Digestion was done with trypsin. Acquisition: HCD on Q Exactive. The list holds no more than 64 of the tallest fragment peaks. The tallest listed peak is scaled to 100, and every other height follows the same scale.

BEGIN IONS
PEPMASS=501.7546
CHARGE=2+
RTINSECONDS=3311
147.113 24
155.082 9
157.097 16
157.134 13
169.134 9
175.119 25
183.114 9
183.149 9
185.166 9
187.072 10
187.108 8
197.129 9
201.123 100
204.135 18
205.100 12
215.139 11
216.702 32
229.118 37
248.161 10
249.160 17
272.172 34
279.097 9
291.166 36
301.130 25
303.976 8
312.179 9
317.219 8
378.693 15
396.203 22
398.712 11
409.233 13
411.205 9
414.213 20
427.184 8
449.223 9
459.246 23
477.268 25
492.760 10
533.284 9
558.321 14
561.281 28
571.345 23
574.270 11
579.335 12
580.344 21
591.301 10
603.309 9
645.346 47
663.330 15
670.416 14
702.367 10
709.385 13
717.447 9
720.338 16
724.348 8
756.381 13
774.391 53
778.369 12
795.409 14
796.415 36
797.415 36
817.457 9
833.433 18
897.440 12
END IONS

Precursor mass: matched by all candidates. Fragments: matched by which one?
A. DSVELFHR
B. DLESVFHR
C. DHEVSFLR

Option B: DLESVFHR. Compare the matched b and y ions: 3 for A, 7 for B and 1 for C.

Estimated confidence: very high, 99%
Identified fragments: 175.119 [y1] | 312.179 [y2] | 459.246 [y3] | 558.321 [y4] | 645.346 [y5] | 774.391 [y6] | 229.118 [b2] | 756.381 [y6-H2O] | 378.693 [y6-H2O++] | 427.184 [b4-H2O] | 201.123 [a2]
Further peaks fit a co-eluting peptide: HYLFYDGESVSGK (3+, m/z 501.24): 147.113 [y1] | 204.135 [y2] | 291.166 [y3] | 301.130 [b2] | 414.213 [b3] | 477.268 [y5] | 561.281 [b4] | 663.330 [y7] | 724.348 [b5]